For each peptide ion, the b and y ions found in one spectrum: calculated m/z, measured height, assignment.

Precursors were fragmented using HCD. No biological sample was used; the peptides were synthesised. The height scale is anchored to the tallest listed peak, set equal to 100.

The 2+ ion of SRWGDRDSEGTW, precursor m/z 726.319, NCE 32
205.097	52	y1
244.140	29	b2
306.145	24	y2
363.166	3	y3
379.688	10	b6(2+)
430.220	3	b3
437.202	96	b7(2+)
480.718	10	b8(2+)
545.239	57	b9(2+)
573.750	10	b10(2+)
579.241	4	y5
602.268	100	b5
624.274	30	b11(2+)
682.803	7	y11(2+)
850.369	51	y7
873.396	6	b7
1022.417	30	y9
1208.497	62	y10

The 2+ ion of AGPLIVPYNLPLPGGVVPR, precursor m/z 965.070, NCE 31
226.119	13	b3
272.172	5	y2
339.203	32	b4
371.240	2	y3
452.287	39	b5
551.355	23	b6
648.408	1	b7
681.404	12	y7
689.896	3	y13(2+)
739.430	3	y14(2+)
891.541	26	y9
1004.625	4	y10
1038.598	2	b10
1118.668	4	y11
1281.731	3	y12
1378.784	100	y13
1477.853	17	y14
1590.937	3	y15

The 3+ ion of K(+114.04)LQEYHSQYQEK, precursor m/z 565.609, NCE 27
147.113	14	y1
276.155	8	y2
356.229	15	b2
391.688	2	y6(2+)
404.214	3	y3
457.230	16	b6(2+)
460.217	20	y7(2+)
484.288	12	b3
500.746	6	b7(2+)
541.749	50	y8(2+)
564.775	4	b8(2+)
567.277	9	y4
606.270	28	y9(2+)
613.330	16	b4
646.307	9	b9(2+)
670.299	100	y10(2+)
695.336	9	y5
710.336	7	b10(2+)
726.841	62	y11(2+)
774.857	7	b11(2+)
776.394	10	b5
782.368	57	y6
919.427	12	y7
1082.490	5	y8
1211.533	3	y9

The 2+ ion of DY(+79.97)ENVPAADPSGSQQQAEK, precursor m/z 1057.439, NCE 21
347.193	3	y3
359.064	2	b2
475.251	2	y4
488.106	3	b3
602.149	14	b4
701.218	100	b5
707.334	12	y14(2+)
756.868	4	y15(2+)
813.890	2	y16(2+)
869.308	3	b7
875.422	3	y8
878.411	2	y17(2+)
940.345	11	b8
1055.372	13	b9
1059.506	31	y10
1174.533	16	y11
1245.571	5	y12
1316.608	2	y13
1413.661	84	y14
1512.729	2	y15